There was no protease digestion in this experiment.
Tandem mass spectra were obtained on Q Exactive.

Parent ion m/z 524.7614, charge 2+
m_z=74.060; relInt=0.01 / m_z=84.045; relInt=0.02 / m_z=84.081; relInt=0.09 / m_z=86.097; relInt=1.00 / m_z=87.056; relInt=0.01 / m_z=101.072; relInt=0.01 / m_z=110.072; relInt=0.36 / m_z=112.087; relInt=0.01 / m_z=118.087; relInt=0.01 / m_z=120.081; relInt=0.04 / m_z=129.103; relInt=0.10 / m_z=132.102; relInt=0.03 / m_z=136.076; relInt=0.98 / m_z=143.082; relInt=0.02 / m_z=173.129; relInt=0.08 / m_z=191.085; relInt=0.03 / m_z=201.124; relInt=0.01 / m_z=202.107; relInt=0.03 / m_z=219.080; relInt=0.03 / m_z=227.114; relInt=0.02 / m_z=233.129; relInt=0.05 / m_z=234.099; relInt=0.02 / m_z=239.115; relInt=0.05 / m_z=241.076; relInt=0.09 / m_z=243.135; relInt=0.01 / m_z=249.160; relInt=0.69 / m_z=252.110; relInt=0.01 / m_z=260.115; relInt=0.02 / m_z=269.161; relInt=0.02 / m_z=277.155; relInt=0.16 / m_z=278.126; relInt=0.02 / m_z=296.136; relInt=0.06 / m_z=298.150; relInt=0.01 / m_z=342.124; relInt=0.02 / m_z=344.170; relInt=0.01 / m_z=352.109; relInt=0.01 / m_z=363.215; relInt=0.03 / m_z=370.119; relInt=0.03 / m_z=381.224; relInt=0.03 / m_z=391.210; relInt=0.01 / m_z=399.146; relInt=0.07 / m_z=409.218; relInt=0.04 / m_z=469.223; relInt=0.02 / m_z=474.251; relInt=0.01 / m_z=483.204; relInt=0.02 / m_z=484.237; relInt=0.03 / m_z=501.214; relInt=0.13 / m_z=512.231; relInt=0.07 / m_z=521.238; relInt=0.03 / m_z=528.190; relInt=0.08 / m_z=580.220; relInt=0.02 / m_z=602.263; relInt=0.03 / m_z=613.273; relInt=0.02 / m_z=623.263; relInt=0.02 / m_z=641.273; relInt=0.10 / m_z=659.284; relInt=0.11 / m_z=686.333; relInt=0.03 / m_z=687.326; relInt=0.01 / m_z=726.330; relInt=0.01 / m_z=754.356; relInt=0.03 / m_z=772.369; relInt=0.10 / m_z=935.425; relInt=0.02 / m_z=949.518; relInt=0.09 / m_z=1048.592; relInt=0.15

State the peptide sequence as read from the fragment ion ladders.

The precursor m/z of 524.7614 at charge 2+ translates to a neutral mass of 1047.508 Da.

Beginning at water plus a proton (19.018), read the y ions from the C-terminus:
y1 132.102: +113.084 = L/I
y? 501.214: +369.112 = a gap, left open
y? 602.263: +101.049 = T
y? 659.284: +57.021 = G
y? 772.369: +113.085 = L/I
y? 935.425: +163.056 = Y
Step from the final y ion to the whole peptide (MH+): 113.09 = L/I

Result: LYLGT[369.112 Da]L, incomplete where a mass is shown. L stands for leucine or isoleucine, which have the same mass.

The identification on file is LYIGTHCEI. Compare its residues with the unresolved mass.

369.112 = HCE (calculated 369.111)
Calculated mass 1047.506 Da; observed 1047.508 Da.

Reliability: 99%
Marked peaks: imm(T) = 74.060 | imm(E-H2O) = 84.045 | imm(L/I) = 86.097 | imm(H) = 110.072 | y1 = 132.102 | imm(Y) = 136.076 | int. TH = 239.115 | int. HC = 241.076 | y2-H2O = 243.135 | a2 = 249.160 | b2 = 277.155 | int. GTH-H2O = 278.126 | int. GTH = 296.136 | int. THC = 342.124 | int. HCE-H2O = 352.109 | int. HCE = 370.119 | int. GTHC = 399.146 | int. IGTH = 409.218 | y4-H2O = 483.204 | y4 = 501.214 | y5 = 602.263 | y6-H2O = 641.273 | y6 = 659.284 | y7-H2O = 754.356 | y7 = 772.369 | y8 = 935.425